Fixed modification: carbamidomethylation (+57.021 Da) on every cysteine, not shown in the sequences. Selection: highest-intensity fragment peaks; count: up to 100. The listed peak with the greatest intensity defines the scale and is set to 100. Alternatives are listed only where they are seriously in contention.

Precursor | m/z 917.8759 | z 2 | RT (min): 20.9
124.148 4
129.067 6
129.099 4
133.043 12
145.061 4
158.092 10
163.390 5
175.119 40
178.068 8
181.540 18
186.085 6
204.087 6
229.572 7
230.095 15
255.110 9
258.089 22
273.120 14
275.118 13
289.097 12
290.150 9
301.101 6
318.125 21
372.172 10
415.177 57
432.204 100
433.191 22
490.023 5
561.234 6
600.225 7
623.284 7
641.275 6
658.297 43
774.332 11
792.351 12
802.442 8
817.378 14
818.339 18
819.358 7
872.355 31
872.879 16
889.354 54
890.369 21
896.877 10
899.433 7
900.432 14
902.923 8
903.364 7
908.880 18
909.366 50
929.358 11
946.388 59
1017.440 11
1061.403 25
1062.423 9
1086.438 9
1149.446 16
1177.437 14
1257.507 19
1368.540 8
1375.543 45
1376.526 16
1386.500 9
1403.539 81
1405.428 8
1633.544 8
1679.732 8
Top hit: SGQCQGRDQCPEPCR
ID confidence: firm
Calculated monoisotopic mass: 1833.7305 Da | Protein match: Agrin (AGRN, O00468) | Protein positions: 386-400 | Organism: Homo sapiens | Observed mass: 1833.737 Da | Order not shown by the fragments: S1-G2, C4-R7, P13-C14
What each peak is: 133.043 = immonium C(cam), 145.061 = b2, 158.092 = y1-NH3, 175.119 = y1, 186.085 = int. GQ, 230.095 = int. CP-CO, 255.110 = b3-H2O, 258.089 = int. CP, 273.120 = b3, 289.097 = int. QC, 318.125 = y2-NH3, 415.177 = y3-NH3, 432.204 = y3, 561.234 = y4, 600.225 = b6-H2O, 641.275 = y5-NH3, 658.297 = y5, 774.332 = b7, 818.339 = y6, 889.354 = b8, 908.880 = parent-H2O(2+), 909.366 = parent-NH3(2+), 929.358 = y7-NH3, 946.388 = y7, 1061.403 = y8, 1149.446 = a10, 1177.437 = b10, 1257.507 = y10-NH3, 1375.543 = a12, 1386.500 = b12-NH3, 1403.539 = b12

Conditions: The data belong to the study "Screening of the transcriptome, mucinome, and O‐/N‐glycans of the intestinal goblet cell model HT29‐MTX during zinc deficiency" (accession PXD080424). Taxon: Homo sapiens. enzyme=trypsin. MS/MS on Orbitrap Eclipse, fragmentation by HCD.